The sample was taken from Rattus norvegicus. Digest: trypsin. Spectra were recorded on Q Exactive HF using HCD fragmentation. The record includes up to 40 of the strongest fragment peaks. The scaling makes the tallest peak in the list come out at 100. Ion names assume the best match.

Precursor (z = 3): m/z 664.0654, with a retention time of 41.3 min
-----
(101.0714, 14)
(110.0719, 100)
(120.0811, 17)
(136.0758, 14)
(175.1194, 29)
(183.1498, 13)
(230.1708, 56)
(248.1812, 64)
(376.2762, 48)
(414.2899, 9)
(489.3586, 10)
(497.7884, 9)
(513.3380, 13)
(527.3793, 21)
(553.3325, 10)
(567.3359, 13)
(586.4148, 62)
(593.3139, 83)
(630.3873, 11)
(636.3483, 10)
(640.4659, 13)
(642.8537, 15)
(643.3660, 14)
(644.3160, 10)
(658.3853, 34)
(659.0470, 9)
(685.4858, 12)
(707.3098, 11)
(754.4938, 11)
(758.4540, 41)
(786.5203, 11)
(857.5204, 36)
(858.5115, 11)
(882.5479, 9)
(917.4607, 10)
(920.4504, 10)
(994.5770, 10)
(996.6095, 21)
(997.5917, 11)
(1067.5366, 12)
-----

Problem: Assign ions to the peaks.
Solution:
ion	m/z
Q immonium	101.0714
H immonium	110.0719
y1	175.1194
tag ion	230.1708
b2	414.2899
y8^2+	497.7884
b3	527.3793
b8^2+	567.3359
y5	630.3873
b4	640.4659
p-17^3+	658.3853
b5	754.4938
y6	758.4540
y7	857.5204
b6	882.5479
y8	994.5770
b7	996.6095

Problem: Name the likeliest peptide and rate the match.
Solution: (tmt)-ALLLNQNHVQTLQLR (confidence 0.99)